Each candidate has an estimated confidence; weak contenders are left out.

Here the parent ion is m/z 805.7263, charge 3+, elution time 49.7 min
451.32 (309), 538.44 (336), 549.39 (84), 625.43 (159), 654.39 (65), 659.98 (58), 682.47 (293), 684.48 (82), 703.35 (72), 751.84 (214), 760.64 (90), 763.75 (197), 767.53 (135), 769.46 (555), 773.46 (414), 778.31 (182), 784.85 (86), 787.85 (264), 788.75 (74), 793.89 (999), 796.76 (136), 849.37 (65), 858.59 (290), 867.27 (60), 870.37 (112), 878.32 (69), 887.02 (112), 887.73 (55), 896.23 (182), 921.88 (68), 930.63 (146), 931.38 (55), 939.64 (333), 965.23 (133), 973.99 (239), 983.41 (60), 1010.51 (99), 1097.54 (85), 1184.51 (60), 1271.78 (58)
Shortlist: {"[TMTpro]-DSFIENSSSNC[Carbamidomethyl]TSGSSK[TMTpro]": "99%"}
Modified residues: a TMTpro tag on the N-terminus, carbamidomethylation on C11 and a TMTpro tag on K17
Elemental formula: C86[13C]14H161N23[15N]4O39S
Intensity explained: 66%
Cleavages seen: 13 of 16
Fragment assignments:
451.32 309 y_1
538.44 336 y_2
549.39 84 b_7++
625.43 159 y_3
654.39 65 b_3
659.98 58 y_10++
682.47 293 y_4
684.48 82 b_10-H2O++
703.35 72 y_11++
751.84 214 y_12-NH3++ or y_12-H2O++
760.64 90 y_12++
763.75 197 none
767.53 135 b_4
769.46 555 y_5
773.46 414 b_11++
778.31 182 none
784.85 86 none
787.85 264 none
788.75 74 none
793.89 999 none
796.76 136 none
849.37 65 none
858.59 290 b_13-H2O++
867.27 60 b_13++
870.37 112 y_6
878.32 69 none
887.02 112 b_14-H2O++
887.73 55 none
896.23 182 b_14++
921.88 68 none
930.63 146 b_15-H2O++
931.38 55 none
939.64 333 b_15++
965.23 133 none
973.99 239 b_16-H2O++
983.41 60 b_16++
1010.51 99 b_6
1097.54 85 b_7
1184.51 60 b_8
1271.78 58 b_9

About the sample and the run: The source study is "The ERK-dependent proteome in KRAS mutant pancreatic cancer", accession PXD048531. In terms of species, the sample is from Homo sapiens. Urea lysis, reduction/alkylation, LysC/trypsin digestion, TMTpro 16-plex labelling, high-pH RP fractionation (24 proteome fractions; Fe-NTA then TiO2 phosphoenrichment), nanoLC C18 120 min on Orbitrap Fusion Lumos, SPS-MS3 for proteome, HCD MS2 for phosphoproteome. The sample: material: cultured cells; health: pancreatic ductal adenocarcinoma (KRAS mutant); extract: total peptides (global proteome); multiplexed conditions: SCH772984 1 uM vs vehicle (DMSO), 1 h and 24 h; fraction: 16. Enzyme used for proteolysis: trypsin. Tandem mass spectra were obtained on Orbitrap Fusion Lumos by means of CID fragmentation. Fragments were measured at unit resolution, so match them within 0.5 m/z.